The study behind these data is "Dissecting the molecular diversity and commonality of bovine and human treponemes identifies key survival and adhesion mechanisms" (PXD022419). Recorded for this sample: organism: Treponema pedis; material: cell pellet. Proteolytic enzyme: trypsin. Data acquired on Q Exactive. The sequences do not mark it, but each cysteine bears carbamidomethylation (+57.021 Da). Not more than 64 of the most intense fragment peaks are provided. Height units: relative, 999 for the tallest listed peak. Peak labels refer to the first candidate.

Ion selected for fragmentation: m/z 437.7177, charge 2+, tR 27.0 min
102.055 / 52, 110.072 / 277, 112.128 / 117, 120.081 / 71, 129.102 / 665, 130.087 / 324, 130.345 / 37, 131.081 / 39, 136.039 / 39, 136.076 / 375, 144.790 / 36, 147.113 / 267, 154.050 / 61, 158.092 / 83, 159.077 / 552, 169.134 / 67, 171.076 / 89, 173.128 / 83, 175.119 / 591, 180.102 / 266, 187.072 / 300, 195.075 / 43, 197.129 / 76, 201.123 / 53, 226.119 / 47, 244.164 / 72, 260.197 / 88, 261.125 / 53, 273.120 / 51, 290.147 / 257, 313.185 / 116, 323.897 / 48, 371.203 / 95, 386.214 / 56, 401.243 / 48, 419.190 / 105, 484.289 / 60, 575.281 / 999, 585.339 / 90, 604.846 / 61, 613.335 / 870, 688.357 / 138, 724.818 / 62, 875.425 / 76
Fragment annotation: {"175.119": "y1 +R", "290.147": "y2 +D", "419.190": "y3 +E", "575.281": "y5 +GV", "688.357": "y6 +L", "187.072": "b2 +DA", "158.092": "y1-NH3", "273.120": "y2-NH3", "371.203": "y7-H2O++", "159.077": "a2", "102.055": "imm. E"}
Best candidate: DALGVEDR
P(correct): 99%
Modified residues: none
Calculated mass: 873.4192 Da
Error: +1.9 ppm
Cleavages seen: 5 of 7
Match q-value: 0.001
Neutral mass: 873.421 Da
Order taken from the database: D1-A2, G4-V5